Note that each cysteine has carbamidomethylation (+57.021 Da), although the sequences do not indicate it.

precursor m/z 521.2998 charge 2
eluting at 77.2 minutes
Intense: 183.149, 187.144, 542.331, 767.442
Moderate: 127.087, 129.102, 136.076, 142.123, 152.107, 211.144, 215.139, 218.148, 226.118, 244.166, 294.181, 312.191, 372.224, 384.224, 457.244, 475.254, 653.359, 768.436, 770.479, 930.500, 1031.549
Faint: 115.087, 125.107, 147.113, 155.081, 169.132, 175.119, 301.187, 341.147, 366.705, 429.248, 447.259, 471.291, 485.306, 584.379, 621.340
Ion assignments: {"129.10": "y1-H2O", "147.11": "y1", "244.17": "y2", "341.15": "b4-H2O", "372.22": "y4", "471.29": "y5", "584.38": "y6", "770.48": "y8"}
Top candidate: DGVSVLVGAPK
Conf.: strong, 90%
Molecular formula: C46H80N12O15
Calculated mass: 1040.5866 Da
Precursor mass error: -1.5 ppm
Bond coverage: 6 of 10
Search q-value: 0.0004
Protein's organism: Mus musculus
Observed mass: 1040.585 Da
Stretches of unproven order: D1-V3, S4-V5, G8-A9

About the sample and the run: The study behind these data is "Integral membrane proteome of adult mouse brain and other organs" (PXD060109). The sample originates from Mus musculus. Recorded for this sample: genotype: wild type; material: spleen; extract: integral membrane fraction (carbonate-extracted); time: adult. Digestion enzyme: trypsin.